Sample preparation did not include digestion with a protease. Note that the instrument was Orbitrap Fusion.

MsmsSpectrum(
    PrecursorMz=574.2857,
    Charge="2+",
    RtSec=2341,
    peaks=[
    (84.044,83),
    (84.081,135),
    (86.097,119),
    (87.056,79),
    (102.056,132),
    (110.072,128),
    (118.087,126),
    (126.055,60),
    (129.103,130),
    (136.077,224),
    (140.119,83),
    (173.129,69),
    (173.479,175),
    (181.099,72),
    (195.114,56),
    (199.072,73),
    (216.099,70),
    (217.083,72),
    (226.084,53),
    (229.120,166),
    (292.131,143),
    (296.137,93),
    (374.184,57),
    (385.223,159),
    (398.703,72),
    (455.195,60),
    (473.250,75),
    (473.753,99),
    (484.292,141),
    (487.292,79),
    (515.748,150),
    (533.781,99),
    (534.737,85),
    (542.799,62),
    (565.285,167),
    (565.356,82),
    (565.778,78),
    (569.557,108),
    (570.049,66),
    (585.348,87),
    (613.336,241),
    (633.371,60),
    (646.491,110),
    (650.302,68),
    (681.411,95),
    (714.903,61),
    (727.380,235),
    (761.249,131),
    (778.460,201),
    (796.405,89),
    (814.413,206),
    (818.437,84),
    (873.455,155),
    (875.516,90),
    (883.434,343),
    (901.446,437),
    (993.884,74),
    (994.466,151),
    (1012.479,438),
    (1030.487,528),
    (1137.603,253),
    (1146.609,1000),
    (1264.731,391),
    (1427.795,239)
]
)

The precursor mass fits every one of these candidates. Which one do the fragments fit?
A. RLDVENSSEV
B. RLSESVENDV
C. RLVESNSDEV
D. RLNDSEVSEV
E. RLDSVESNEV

RLDVENSSEV, choice A. Match counts for b and y ions: 9 for A, 3 for B, 4 for C, 5 for D and 5 for E.

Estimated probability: 99%
Labelled peaks: 118.087: y1; 385.223: b3; 484.292: b4; 613.336: b5; 727.380: b6; 814.413: b7; 901.446: b8; 1030.487: b9; 515.748: b9^2; 229.120: y2-18; 796.405: b7-18; 398.703: b7-18^2; 883.434: b8-18; 1012.479: b9-18; 873.455: a8; 565.285: prec-18^2; 565.778: prec-17^2; 84.044: imm. E-18; 86.097: imm. L/I; 87.056: imm. N; 102.056: imm. E